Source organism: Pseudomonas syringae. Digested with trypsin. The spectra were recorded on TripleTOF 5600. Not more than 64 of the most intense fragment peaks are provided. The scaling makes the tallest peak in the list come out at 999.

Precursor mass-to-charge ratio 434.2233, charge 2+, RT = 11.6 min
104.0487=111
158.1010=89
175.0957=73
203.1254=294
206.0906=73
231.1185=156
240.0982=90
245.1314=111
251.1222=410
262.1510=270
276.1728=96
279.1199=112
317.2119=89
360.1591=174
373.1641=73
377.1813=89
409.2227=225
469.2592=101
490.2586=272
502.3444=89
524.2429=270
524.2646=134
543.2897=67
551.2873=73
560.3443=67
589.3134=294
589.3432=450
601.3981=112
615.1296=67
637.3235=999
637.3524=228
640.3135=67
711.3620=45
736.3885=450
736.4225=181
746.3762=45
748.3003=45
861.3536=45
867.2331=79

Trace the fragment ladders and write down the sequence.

The precursor, m/z 434.2233 with charge state 2+, has neutral mass 866.432 Da.

y ions: C-terminus first, starting mass water plus a proton (19.018):
y2 262.1510: +243.1332 = a gap consistent with D + K, or R + S
y3 409.2227: +147.0717 = F
y4 524.2429: +115.0202 = D
y5 637.3235: +113.0806 = L/I
y6 736.3885: +99.0650 = V
Gap from the last y ion to MH+: 131.05 = M

Putting the steps together: MVLDF{243.1332}. This is not a full sequence. Leu and Ile weigh the same, so both are written L.

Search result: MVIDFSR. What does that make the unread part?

- SR: calculated 243.133, observed 243.1332
Total: 866.432 Da calculated, 866.432 Da from the precursor.

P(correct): 99%
Peak identities:
y2: 262.15
y3: 409.22
y4: 524.24
y5: 637.32
y6: 736.39
b2: 231.12